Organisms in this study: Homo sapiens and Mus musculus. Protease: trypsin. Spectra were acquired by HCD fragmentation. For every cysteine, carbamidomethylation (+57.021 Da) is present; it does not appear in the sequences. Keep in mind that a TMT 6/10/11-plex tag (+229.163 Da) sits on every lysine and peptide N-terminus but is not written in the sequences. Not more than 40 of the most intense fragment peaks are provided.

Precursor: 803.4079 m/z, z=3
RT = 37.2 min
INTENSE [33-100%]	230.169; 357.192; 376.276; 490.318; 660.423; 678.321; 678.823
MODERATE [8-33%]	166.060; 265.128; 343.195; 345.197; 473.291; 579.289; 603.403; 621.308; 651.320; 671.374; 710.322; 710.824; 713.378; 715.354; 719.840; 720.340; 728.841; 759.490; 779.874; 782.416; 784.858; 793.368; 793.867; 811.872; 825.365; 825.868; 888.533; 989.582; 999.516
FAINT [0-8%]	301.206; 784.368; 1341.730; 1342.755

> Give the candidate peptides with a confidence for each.
DRPDATNTGM[Oxidation]DTEVGLNK 99%

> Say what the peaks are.
376.28 y1 +K
490.32 y2 +N
603.40 y3 +L
660.42 y4 +G
759.49 y5 +V
888.53 y6 +E
989.58 y7 +T
345.20 b1 +D
713.38 b4 +RPD
357.19 b4++
579.29 b9++
710.32 b11++ +M[Oxidation]D
825.37 b13++ +TE
473.29 y2-NH3
230.17 tag ion
710.82 b11++ M+1
825.87 b13++ M+1

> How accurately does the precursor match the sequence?
That is an error of -1.5 ppm, since the calculated m/z is 803.4091.

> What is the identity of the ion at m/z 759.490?
Identity of m/z 759.490: y5 - the last 5 residues (VGLNK), charge 1+.